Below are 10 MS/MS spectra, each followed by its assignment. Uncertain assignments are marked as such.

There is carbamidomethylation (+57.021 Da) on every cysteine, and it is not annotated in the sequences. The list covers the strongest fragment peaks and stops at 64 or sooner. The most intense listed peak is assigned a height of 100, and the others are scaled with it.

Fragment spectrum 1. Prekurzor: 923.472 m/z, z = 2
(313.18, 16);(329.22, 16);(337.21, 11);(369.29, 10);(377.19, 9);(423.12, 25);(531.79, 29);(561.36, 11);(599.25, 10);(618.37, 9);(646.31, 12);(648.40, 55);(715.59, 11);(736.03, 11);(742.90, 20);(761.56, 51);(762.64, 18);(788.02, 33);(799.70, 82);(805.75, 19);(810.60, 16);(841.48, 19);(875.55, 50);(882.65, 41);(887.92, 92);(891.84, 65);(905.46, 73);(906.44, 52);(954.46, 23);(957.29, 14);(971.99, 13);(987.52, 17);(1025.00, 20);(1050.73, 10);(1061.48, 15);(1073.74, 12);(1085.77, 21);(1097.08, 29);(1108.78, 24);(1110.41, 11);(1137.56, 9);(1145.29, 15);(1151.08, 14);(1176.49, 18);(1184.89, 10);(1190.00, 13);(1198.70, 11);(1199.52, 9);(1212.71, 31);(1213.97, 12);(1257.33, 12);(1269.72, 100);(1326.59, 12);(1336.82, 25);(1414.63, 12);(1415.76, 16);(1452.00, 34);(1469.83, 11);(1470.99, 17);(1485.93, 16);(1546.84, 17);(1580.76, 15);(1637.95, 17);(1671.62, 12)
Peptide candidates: {"TM[Oxidation]QGE[Methyl]GPQLLLSEAVSR": "90%"}
Mods: oxidation on M2 and methylation on E5; Elemental formula: C77H132N22O28S
Peak annotations: 561.36: y5+, 648.40: y6+, 761.56: y7+, 987.52: y9+, 1212.71: y11+, 1269.72: y12+, 1469.83: y14+, 799.70: y15++, 377.19: b3+, 1198.70: b11+, 1414.63: b13+, 1485.93: b14+, 841.48: b8-H2O+, 954.46: b9-H2O+, 762.64: y7+ M+1, 1199.52: b11+ M+1

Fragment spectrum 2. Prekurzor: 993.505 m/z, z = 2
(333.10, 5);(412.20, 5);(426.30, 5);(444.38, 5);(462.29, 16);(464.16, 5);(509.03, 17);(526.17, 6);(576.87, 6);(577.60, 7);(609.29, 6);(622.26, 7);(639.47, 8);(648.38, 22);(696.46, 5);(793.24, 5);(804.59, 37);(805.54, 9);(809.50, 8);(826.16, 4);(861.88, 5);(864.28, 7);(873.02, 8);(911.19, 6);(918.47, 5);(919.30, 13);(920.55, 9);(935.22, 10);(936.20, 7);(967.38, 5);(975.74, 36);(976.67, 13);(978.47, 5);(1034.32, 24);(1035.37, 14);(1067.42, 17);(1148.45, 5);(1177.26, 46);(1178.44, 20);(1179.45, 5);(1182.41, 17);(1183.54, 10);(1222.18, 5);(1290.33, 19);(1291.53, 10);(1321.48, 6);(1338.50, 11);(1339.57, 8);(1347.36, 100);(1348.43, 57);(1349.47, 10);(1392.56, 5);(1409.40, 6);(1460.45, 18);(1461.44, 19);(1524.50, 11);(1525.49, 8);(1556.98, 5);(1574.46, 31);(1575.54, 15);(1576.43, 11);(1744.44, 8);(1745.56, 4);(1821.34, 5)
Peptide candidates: {"LQGINLGLE[Methyl]DDGVADESVK": "90%"}
Mods: methylation on E9; Elemental formula: C84H140N22O33
Peak annotations: 333.10: y3+, 462.29: y4+, 576.87: y5+, 648.38: y6+, 804.59: y8+, 919.30: y9+, 1034.32: y10+, 1177.26: y11+, 1290.33: y12+, 1347.36: y13+, 1460.45: y14+, 1574.46: y15+, 873.02: y17++, 412.20: b4+, 526.17: b5+, 639.47: b6+, 696.46: b7+, 809.50: b8+, 1067.42: b10+, 1182.41: b11+, 1338.50: b13+, 1409.40: b14+, 1524.50: b15+, 509.03: b5-NH3+, 622.26: b6-NH3+, 935.22: b9-NH3+, 1321.48: b13-NH3+, 1392.56: b14-NH3+, 805.54: y8+ M+1, 936.20: b9-NH3+ M+1, 1035.37: y10+ M+1, 1178.44: y11+ M+1, 1183.54: b11+ M+1, 1291.53: y12+ M+1, 1339.57: b13+ M+1, 1348.43: y13+ M+1, 1461.44: y14+ M+1, 1525.49: b15+ M+1, 1575.54: y15+ M+1

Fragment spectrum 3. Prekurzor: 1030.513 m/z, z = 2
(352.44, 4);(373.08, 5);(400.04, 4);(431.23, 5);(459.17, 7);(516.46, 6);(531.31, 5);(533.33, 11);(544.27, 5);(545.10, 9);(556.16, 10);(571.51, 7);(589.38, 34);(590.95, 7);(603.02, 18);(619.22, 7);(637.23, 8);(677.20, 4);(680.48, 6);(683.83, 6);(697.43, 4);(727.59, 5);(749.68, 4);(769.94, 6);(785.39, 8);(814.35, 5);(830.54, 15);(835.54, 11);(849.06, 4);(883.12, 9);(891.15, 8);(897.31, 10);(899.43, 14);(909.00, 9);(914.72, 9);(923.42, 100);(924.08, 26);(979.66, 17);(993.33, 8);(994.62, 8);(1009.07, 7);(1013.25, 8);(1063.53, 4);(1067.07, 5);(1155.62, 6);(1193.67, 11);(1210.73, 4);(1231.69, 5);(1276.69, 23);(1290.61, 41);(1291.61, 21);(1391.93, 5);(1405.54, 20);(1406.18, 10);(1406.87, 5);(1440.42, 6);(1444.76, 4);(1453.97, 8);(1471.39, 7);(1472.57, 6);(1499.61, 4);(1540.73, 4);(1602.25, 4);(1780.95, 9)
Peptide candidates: {"TLPETLDPAE[Methyl]YNISPETR": "50%", "TLPETLDPAEYNISPE[Methyl]TR": "20%"}
Peak annotations, taking the likeliest candidate: 589.38: y5+, 979.66: y8+, 1193.67: y10+, 1290.61: y11+, 1405.54: y12+, 923.42: y16++, 571.51: y5-H2O+, 914.72: y16-H2O++, 1063.53: b10-H2O+, 1453.97: b13-H2O+, 1540.73: b14-H2O+, 1291.61: y11+ M+1

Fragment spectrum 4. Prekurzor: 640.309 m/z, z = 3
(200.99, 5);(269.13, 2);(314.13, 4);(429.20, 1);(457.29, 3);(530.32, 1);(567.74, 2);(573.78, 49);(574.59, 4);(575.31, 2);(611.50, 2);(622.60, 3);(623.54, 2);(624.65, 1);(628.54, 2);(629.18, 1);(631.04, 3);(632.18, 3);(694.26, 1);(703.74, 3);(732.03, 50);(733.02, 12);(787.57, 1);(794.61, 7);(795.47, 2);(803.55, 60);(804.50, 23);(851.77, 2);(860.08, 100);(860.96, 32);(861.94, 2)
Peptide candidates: {"SLLE[Methyl]GQEDHYNNLSASK": "40%"}
Peak annotations: 732.03: y13++, 803.55: y14++, 860.08: y15++, 573.78: y15+++, 611.50: y16+++, 200.99: b2+, 314.13: b3+, 457.29: b4+

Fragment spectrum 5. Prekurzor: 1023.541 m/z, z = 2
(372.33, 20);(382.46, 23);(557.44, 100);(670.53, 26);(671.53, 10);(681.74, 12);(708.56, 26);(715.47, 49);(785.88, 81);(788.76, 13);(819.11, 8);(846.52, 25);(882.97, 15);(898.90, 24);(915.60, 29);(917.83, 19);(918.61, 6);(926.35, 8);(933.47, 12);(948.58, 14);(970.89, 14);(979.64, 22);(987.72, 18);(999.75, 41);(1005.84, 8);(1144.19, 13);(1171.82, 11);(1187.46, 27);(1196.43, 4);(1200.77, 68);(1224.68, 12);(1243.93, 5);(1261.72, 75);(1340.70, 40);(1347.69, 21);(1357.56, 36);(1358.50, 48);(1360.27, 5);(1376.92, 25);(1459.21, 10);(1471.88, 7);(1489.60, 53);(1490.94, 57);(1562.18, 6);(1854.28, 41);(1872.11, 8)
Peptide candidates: {"EELLAE[Methyl]FGSGTLDLPALTR": "80%"}
Peak annotations: 557.44: y5+, 670.53: y6+, 785.88: y7+, 898.90: y8+, 999.75: y9+, 1200.77: y12+, 1347.69: y13+, 1490.94: y14+, 1562.18: y15+, 372.33: b3+, 846.52: b7+, 1261.72: b12+, 1376.92: b13+, 1489.60: b14+, 1872.11: b18+, 1243.93: b12-H2O+, 1471.88: b14-H2O+

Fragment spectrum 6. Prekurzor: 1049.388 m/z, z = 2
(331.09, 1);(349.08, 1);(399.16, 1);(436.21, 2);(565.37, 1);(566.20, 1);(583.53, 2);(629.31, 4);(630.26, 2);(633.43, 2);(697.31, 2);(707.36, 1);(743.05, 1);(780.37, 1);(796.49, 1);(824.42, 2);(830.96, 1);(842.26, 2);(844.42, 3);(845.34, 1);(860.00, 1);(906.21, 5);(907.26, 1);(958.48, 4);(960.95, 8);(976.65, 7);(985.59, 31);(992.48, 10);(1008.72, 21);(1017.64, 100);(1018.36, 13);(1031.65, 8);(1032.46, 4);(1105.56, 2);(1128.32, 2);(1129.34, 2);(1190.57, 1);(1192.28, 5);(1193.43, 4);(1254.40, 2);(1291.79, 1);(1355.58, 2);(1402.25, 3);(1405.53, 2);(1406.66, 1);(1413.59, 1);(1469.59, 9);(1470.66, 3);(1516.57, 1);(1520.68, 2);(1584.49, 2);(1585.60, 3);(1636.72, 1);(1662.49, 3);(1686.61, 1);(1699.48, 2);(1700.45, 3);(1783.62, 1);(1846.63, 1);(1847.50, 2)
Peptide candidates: {"GGHM[Oxidation]DDGGYSMNFNM[Dioxidation]SSSR": "25%", "GGHM[Oxidation]DDGGYSM[Dioxidation]NFNMSSSR": "10%"}
Peak annotations, taking the likeliest candidate: 1192.28: y10+, 1355.58: y11+, 1469.59: y13+, 1584.49: y14+, 992.48: y17++, 629.31: b6+, 906.21: b9+, 1662.49: b15+, 842.26: y7-H2O+, 630.26: b6+ M+1, 907.26: b9+ M+1, 1193.43: y10+ M+1, 1470.66: y13+ M+1

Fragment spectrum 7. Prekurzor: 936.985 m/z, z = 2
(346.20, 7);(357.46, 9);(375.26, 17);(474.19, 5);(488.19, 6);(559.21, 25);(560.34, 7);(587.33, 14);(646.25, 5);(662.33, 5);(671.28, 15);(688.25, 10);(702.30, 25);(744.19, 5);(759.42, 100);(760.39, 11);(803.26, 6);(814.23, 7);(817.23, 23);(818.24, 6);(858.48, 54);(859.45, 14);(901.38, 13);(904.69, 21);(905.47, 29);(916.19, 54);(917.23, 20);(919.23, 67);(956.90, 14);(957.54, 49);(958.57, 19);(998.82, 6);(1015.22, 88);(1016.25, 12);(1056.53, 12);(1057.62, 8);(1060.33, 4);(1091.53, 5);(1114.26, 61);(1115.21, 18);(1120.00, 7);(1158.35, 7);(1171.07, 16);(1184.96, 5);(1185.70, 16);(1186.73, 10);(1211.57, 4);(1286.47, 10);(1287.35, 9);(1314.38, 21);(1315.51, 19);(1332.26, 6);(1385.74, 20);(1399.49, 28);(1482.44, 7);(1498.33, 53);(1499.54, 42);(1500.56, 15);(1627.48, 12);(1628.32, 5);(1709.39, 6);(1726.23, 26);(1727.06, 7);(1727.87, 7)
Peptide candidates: {"[Acetyl]-MSINAEEVVVGDLVEVK": "90%"}
Mods: acetylation on the N-terminus; Elemental formula: C81H137N19O29S
Peak annotations: 375.26: y3+, 474.19: y4+, 587.33: y5+, 702.30: y6+, 759.42: y7+, 858.48: y8+, 957.54: y9+, 1056.53: y10+, 1185.70: y11+, 1314.38: y12+, 1385.74: y13+, 488.19: b4+, 559.21: b5+, 688.25: b6+, 817.23: b7+, 916.19: b8+, 1015.22: b9+, 1114.26: b10+, 1286.47: b12+, 1399.49: b13+, 1627.48: b15+, 671.28: b6-NH3+, 346.20: a3+, 560.34: b5+ M+1, 760.39: y7+ M+1, 818.24: b7+ M+1, 859.45: y8+ M+1, 917.23: b8+ M+1, 958.57: y9+ M+1, 1016.25: b9+ M+1, 1057.62: y10+ M+1, 1115.21: b10+ M+1, 1186.73: y11+ M+1, 1287.35: b12+ M+1, 1315.51: y12+ M+1, 1628.32: b15+ M+1

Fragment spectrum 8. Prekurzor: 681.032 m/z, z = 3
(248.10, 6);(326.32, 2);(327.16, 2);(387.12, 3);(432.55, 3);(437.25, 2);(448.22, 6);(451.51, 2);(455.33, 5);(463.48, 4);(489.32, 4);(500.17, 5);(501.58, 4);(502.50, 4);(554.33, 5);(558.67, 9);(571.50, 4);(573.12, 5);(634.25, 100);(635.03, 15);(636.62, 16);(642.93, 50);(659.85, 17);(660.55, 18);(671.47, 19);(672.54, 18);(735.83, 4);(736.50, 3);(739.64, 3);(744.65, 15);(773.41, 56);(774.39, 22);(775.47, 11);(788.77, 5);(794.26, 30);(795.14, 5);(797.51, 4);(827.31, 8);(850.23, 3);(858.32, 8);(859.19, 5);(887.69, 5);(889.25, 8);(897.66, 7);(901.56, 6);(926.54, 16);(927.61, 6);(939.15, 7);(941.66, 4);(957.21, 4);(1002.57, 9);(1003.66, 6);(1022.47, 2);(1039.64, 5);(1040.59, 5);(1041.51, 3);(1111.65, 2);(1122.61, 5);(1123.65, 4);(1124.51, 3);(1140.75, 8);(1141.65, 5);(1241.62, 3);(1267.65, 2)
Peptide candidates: {"[Delta:H(2)C(2)]-DGQKVESGVLTKPVEAETK": "85%"}
Mods: an acetaldehyde adduct on the N-terminus
Peak annotations: 248.10: y2+, 448.22: y4+, 773.41: y7+, 901.56: y8+, 1002.57: y9+, 558.67: y10++, 636.62: y12++, 744.65: y14++, 794.26: y15++, 634.25: y18+++, 455.33: b4+, 554.33: b5+, 926.54: b9+, 1039.64: b10+, 1140.75: b11+, 797.51: b15++, 897.66: b17++, 437.25: b4-H2O+, 1122.61: b11-H2O+, 889.25: b17-NH3++, 774.39: y7+ M+1, 927.61: b9+ M+1, 1003.66: y9+ M+1, 1123.65: b11-H2O+ M+1, 1141.65: b11+ M+1

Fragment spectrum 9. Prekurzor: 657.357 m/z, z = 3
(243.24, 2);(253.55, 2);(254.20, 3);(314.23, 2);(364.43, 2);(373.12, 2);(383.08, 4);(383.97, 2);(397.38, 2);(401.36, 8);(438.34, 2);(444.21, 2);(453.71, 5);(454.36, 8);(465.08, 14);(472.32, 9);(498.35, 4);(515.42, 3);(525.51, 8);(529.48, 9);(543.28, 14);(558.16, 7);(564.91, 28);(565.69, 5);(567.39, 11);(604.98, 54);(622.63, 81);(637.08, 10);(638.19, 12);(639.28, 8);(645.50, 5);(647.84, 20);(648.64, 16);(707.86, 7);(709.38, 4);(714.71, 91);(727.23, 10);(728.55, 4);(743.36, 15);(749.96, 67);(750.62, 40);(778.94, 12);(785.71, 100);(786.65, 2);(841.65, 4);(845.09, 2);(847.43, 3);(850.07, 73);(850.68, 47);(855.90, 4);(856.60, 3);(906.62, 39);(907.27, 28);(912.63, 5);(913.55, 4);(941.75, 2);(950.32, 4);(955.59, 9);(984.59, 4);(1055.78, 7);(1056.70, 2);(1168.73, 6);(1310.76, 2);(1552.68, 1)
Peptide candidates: {"ASLEAAIADAE[Methyl]QRGELAIK": "50%", "ASLEAAIADAEQRGE[Methyl]LAIK": "30%", "ASLEAAIADAEQR[Methyl]GELAIK": "5%"}
Peak annotations, taking the likeliest candidate: 529.48: y9++, 564.91: y10++, 622.63: y11++, 714.71: y13++, 749.96: y14++, 785.71: y15++, 850.07: y16++, 567.39: y16+++, 906.62: y17++, 604.98: y17+++, 950.32: y18++, 401.36: b4+, 472.32: b5+, 543.28: b6+, 727.23: b8+, 855.90: b17++, 912.63: b18++, 314.23: y3-NH3+, 254.20: b3-H2O+, 383.08: b4-H2O+, 454.36: b5-H2O+, 638.19: b7-H2O+, 709.38: b8-H2O+

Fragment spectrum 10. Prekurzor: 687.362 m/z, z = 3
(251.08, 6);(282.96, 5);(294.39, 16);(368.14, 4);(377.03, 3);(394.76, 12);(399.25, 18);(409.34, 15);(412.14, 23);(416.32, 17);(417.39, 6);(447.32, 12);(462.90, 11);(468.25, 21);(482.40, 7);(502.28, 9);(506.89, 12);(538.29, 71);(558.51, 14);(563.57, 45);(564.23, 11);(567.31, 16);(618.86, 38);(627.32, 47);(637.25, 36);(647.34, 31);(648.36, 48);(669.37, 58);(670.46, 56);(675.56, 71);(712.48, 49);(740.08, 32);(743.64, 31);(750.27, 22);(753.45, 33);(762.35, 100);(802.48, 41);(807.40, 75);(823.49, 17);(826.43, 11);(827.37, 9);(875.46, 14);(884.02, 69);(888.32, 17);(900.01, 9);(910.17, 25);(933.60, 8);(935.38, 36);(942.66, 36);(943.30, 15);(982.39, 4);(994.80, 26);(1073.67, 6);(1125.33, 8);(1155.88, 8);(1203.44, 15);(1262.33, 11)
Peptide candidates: {"[Delta:H(2)C(2)]-LKLEAELGNMQGLVEDFK": "45%"}
Peak annotations: 294.39: y2+, 409.34: y3+, 538.29: y4+, 637.25: y5+, 750.27: y6+, 807.40: y7+, 935.38: y8+, 468.25: y8++, 675.56: y12++, 740.08: y13++, 823.49: b7+, 412.14: b7++, 1125.33: b10+, 563.57: b10++, 627.32: b11++, 712.48: b13++, 762.35: b14++, 826.43: b15++, 884.02: b16++, 251.08: b2-NH3+, 564.23: b5-NH3+, 482.40: a4+

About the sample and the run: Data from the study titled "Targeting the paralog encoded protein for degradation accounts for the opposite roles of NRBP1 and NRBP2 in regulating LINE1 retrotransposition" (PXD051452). Sample organism: Homo sapiens. CHAPS lysis, anti-NRBP1/2 or IgG immunoprecipitation on Protein G Dynabeads, 4–12% Bis-Tris gel, in-gel trypsin digestion; nanoLC C18 on LTQ Orbitrap XL (TOP5) or Orbitrap Elite (TOP25), data-dependent acquisition. The peptides result from digestion with trypsin. MS2 resolution: low (0.5 m/z tolerance).